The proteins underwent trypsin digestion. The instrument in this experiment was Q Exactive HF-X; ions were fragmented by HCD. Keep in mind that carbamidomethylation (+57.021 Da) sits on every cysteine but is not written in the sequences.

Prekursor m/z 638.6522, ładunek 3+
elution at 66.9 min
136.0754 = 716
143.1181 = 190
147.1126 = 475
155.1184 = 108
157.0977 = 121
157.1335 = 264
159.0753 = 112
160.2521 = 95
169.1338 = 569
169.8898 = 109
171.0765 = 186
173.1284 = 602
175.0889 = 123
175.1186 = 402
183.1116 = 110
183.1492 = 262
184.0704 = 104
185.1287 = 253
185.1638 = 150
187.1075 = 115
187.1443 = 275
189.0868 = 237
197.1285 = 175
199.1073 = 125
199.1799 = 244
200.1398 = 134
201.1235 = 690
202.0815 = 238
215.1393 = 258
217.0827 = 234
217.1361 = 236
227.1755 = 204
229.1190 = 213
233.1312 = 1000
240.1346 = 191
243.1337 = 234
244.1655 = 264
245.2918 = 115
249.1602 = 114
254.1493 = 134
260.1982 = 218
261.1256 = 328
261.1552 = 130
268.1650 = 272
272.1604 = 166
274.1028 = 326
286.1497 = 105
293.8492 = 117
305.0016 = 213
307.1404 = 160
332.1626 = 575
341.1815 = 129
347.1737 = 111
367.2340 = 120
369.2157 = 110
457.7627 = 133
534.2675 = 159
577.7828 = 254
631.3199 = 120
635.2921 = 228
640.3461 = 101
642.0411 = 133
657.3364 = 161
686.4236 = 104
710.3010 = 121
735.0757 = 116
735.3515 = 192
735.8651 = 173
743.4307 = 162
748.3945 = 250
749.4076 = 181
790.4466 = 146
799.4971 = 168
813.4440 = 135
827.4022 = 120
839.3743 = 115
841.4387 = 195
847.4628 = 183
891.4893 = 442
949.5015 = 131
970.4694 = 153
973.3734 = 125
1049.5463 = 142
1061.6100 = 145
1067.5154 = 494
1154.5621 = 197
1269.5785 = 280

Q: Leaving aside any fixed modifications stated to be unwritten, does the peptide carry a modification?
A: Yes. Modification list: oxidation on M1.

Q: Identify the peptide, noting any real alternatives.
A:
1. M[Oxidation]IALSIDSPESHNGWIK - confident

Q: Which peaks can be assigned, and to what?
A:
y1	147.1126
b2-CH4SO	197.1285
a2	233.1312
internal ALS-H2O	254.1493
y2	260.1982
b2	261.1256
b3-CH4SO	268.1650
internal ALS	272.1604
b3	332.1626
y9 2+	534.2675
y10 2+	577.7828
y11 2+	635.2921
y13 2+	735.3515
y15 2+	827.4022
y7	841.4387
y8	970.4694
y9	1067.5154
y10	1154.5621
y11	1269.5785